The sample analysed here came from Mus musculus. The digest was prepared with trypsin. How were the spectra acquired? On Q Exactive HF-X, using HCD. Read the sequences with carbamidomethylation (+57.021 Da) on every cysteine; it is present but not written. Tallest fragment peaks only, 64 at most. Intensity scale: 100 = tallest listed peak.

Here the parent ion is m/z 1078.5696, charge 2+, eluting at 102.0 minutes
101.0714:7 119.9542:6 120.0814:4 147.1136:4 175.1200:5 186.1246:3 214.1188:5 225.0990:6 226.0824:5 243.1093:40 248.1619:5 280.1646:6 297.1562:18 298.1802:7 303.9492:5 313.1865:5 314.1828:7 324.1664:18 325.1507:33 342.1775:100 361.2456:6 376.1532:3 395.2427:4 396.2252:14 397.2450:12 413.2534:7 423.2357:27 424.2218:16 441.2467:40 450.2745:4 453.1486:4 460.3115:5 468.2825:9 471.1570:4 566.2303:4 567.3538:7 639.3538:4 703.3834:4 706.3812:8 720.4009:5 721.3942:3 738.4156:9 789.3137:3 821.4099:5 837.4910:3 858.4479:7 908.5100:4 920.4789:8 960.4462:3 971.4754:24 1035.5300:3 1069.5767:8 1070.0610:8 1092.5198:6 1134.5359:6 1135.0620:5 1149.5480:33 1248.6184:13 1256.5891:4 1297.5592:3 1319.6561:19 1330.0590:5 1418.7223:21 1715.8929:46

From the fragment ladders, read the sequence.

At charge 2+, a precursor m/z of 1078.5696 gives a neutral mass of 2155.125 Da.

y ladder as read from the C-terminus, with water plus a proton (19.018) as the base:
y1 147.1136: +128.0958 = K
y2 248.1619: +101.0483 = T
y3 361.2456: +113.0837 = L/I
y4 460.3115: +99.0659 = V
y6 706.3812: +246.0697 = a gap consistent with D + M
y7 821.4099: +115.0287 = D
y8 920.4789: +99.0690 = V
y10 1092.5198: +172.0409 = a gap consistent with D + G
y11 1149.5480: +57.0282 = G
y12 1248.6184: +99.0704 = V
y13 1319.6561: +71.0377 = A
y14 1418.7223: +99.0662 = V
y ion 1715.8929: +297.1706 = an unassigned stretch
From the final y ion to the whole peptide (MH+): 440.24 = an unassigned stretch

b-ion series, N-terminus onward, starting at 1.007 (a proton):
b2 243.1093: +242.1020 = a gap consistent with N + Q
b3 342.1775: +99.0682 = V
b4 441.2467: +99.0692 = V
b6 639.3538: +198.1071 = a gap consistent with P + T
b7 738.4156: +99.0618 = V
b8 837.4910: +99.0754 = V

So far the sequence reads {242.1020}VV{198.1071}VVAVG{172.0409}VD{246.0697}VLTK, with masses in place of the unread parts. L stands for leucine or isoleucine, which have the same mass.

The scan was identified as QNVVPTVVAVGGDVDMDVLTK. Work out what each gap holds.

Gap 242.1020 -> QN (242.102)
Gap 198.1071 -> PT (198.100)
Gap 172.0409 -> GD (172.048)
Gap 246.0697 -> MD (246.067)
Peptide mass: 2155.119 Da (calculated).

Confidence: 99%
Marked peaks: {"101.0714": "a1", "147.1136": "y1", "186.1246": "internal NV-CO", "214.1188": "internal NV", "225.0990": "b2-H2O", "226.0824": "b2-NH3", "243.1093": "b2", "248.1619": "y2", "313.1865": "internal NVV", "314.1828": "a3", "324.1664": "b3-H2O", "325.1507": "b3-NH3", "342.1775": "b3", "361.2456": "y3", "397.2450": "internal VVPT", "413.2534": "a4", "423.2357": "b4-H2O", "424.2218": "b4-NH3", "441.2467": "b4", "460.3115": "y4", "468.2825": "internal PTVVA", "567.3538": "internal PTVVAV", "639.3538": "b6", "706.3812": "y6", "720.4009": "b7-H2O", "721.3942": "b7-NH3", "738.4156": "b7", "821.4099": "y7", "837.4910": "b8", "858.4479": "y17++", "920.4789": "y8", "1070.0610": "precursor-NH3++", "1092.5198": "y10", "1149.5480": "y11", "1248.6184": "y12", "1319.6561": "y13", "1418.7223": "y14", "1715.8929": "y17"}